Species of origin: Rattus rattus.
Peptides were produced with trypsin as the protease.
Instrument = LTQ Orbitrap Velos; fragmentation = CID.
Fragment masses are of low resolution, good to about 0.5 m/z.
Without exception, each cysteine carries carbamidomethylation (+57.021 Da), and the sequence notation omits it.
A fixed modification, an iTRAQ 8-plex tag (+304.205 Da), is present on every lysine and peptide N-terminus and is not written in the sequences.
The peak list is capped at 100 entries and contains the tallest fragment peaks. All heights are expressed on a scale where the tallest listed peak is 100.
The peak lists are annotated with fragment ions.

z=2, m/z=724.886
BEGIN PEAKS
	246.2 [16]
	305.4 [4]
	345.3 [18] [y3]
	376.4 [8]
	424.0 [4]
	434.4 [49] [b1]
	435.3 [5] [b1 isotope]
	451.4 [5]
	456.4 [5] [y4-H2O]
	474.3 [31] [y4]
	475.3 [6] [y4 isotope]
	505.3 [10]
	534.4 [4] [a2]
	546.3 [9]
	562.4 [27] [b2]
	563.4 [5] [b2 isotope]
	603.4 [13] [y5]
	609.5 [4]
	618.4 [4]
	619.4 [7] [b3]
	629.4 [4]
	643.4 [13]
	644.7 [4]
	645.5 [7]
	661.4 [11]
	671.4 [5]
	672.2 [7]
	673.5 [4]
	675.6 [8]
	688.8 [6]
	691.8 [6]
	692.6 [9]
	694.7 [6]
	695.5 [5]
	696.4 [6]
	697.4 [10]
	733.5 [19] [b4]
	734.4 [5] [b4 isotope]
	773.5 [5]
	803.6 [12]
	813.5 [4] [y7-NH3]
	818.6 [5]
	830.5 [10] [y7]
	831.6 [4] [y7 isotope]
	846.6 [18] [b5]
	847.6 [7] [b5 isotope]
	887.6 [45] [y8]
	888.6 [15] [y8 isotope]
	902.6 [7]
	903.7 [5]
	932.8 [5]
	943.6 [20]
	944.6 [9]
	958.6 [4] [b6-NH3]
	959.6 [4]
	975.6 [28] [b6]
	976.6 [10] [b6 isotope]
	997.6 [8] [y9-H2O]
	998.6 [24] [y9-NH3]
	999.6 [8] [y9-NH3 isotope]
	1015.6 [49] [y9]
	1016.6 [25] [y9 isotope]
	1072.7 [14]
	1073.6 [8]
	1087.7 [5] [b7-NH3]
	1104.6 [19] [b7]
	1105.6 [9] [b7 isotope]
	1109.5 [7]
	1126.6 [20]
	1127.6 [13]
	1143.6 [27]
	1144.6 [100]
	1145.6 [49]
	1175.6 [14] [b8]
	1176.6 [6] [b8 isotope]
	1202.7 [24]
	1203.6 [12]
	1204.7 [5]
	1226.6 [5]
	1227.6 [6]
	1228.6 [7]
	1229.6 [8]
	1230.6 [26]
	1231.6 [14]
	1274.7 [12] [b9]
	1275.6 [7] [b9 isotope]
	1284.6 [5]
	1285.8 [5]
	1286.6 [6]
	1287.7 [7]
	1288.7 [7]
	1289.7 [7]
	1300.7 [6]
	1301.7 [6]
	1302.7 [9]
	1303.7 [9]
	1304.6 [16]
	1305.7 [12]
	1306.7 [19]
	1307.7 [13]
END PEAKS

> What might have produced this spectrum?
  EQGNIEEAVR: secure

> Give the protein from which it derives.
UDP-N-acetylglucosamine--peptide N-acetylglucosaminyltransferase 110 kDa subunit (Ogt, P56558, Rattus norvegicus), residues 329 to 338.

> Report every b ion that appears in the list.
b1, b2, b3, b4, b5, b6, b7, b8 and b9.